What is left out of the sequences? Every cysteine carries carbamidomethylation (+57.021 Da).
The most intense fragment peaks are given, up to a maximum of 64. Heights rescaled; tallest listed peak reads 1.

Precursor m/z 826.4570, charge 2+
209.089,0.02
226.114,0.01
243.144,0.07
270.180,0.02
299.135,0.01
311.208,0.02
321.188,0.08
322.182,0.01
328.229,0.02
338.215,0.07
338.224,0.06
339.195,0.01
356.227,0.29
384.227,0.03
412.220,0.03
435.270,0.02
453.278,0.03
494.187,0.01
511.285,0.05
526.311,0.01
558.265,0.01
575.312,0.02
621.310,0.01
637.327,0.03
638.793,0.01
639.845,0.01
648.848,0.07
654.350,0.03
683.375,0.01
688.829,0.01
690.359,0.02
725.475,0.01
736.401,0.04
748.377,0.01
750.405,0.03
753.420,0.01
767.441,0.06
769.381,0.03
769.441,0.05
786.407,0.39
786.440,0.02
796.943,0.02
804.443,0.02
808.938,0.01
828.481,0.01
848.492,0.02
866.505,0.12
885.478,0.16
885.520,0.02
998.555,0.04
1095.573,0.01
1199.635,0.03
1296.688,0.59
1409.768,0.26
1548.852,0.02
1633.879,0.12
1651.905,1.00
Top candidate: NKLPSNIVPNTAVER
Conf.: confident, 99%
Also possible: nothing close
PTMs: none
Precursor mass error: -3.6 ppm
Intensity explained: 85%
From protein: Complement component 5 (c5, A0A8C9XJE4)
Observed mass: 1650.899 Da
Stretches of unproven order: S5-N6, P9-N10, T11-R15
Ions assigned: 243.14 b2, 299.14 int. PSN, 328.23 a3, 338.22 b3-H2O, 356.23 b3, 384.23 b7²⁺, 412.22 int. LPSN, 435.27 b4-H2O, 453.28 b4, 511.29 int. PSNIV, 575.31 y5, 637.33 b6-NH3, 639.85 y12-H2O²⁺, 648.85 y12²⁺, 654.35 b6, 750.41 b7-NH3, 767.44 b7, 769.38 y7-NH3, 769.44 y14²⁺, 786.41 y7, 848.49 b8-H2O, 866.51 b8, 885.48 y8, 998.56 y9, 1095.57 y10-NH3, 1199.64 y11, 1296.69 y12, 1409.77 y13, 1651.91 prec

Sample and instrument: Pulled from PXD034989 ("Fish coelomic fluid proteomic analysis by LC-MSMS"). Digestion: trypsin. Data acquired on timsTOF Pro.